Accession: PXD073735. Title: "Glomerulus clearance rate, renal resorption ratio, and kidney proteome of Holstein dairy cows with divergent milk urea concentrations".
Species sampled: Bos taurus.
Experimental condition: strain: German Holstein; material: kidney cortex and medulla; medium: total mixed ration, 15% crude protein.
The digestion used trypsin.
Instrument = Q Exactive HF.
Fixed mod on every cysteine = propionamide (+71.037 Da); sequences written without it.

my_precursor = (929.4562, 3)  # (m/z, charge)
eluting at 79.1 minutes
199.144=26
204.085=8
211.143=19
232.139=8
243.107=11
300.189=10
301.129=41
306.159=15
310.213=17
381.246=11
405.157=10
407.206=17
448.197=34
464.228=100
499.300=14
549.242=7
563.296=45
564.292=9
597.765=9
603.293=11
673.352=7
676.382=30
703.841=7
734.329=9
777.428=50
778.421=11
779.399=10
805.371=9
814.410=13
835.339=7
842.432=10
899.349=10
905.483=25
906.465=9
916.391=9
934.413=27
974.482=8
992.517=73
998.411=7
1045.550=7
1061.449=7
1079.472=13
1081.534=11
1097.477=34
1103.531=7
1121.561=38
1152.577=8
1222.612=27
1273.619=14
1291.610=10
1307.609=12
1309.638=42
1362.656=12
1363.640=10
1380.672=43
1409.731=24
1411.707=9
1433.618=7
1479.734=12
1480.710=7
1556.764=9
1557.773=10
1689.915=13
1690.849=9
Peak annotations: 464.228 = y4, 992.517 = y9, 777.428 = y7, 563.296 = y5, 1380.672 = y13, 1309.638 = y12, 1121.561 = y10, 1097.477 = b10, 676.382 = y6, 1222.612 = y11, 934.413 = b9, 199.144 = b2, 905.483 = y8, 211.143 = PL internal, 310.213 = PLV internal, 407.206 = y3, 306.159 = y2, 1079.472 = b10-H2O, 1479.734 = y14, 1307.609 = b12, 1362.656 = y13-H2O, 603.293 = b6, 381.246 = PLVA internal, 300.189 = b3, 1363.640 = y13-NH3, 405.157 = TSTD internal, 1291.610 = y12-H2O, 734.329 = b7, 805.371 = b8
Rank 1: VVTSTDMAEYPLVASTESQTLVGTMR
ID confidence: very high, 99%
Modifications: none
Error: -1.7 ppm
Cleavages seen: 20 of 25
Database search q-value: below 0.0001
From protein: Chloride voltage-gated channel Ka (CLCNKA, E1B792)
Taxon: Bos taurus